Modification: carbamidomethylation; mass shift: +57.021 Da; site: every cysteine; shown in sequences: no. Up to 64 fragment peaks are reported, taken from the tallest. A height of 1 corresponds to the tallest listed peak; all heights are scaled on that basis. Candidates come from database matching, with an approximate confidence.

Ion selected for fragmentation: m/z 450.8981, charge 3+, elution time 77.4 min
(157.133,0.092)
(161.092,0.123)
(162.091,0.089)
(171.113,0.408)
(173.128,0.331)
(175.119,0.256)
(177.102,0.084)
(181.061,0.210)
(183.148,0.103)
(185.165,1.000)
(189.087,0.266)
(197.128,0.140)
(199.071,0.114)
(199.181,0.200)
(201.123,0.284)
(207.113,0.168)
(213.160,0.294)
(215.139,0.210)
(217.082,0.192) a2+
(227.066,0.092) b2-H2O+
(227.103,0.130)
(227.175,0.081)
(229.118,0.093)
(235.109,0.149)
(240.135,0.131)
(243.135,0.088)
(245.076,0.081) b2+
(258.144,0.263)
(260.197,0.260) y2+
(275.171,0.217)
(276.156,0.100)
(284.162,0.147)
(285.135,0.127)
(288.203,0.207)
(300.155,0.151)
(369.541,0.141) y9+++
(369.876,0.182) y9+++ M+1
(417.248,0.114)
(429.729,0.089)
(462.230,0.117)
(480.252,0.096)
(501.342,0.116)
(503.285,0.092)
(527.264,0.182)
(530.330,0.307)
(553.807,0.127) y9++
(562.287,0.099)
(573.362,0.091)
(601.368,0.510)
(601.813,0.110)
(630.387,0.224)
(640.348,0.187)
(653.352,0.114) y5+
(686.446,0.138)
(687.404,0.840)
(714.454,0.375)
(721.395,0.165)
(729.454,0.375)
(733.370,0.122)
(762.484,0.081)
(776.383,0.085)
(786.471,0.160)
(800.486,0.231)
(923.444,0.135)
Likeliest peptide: EDPEKVYETLK, probability 0.85
PTMs: none | Error: +0.7 ppm | Matched intensity: 10% | Bonds covered: 3 of 10 | From protein: Methylthioribose-1-phosphate isomerase (mtnA, O67879) | Position in protein: 198-208 | Neutral mass: 1349.672 Da

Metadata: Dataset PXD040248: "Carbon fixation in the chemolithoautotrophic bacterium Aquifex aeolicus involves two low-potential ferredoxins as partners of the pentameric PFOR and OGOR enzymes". The sample analysed here came from Aquifex aeolicus. Recorded for this sample: strain: VF5; material: cells; medium: SME mineral medium with thiosulfate under H2/CO2; time: late exponential phase; extract: total protein extract (5% SDS), S-Trap digestion. Digested with trypsin. How were the spectra acquired? On Q Exactive, using HCD.